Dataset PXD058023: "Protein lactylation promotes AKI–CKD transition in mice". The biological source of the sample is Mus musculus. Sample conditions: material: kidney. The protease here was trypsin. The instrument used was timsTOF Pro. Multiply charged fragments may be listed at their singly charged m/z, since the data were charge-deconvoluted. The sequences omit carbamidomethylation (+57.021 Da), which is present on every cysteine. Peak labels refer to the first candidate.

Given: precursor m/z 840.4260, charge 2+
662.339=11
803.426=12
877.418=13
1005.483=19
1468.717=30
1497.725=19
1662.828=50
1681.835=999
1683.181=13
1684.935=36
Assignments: y6 at 662.339, b6 at 803.426, y8 at 877.418, y9 at 1005.483
Peptide candidates:
1) AFLEK[hydroxyisobutyryl]QQSGSELEK, probability 0.35
2) something unlisted, probability 0.65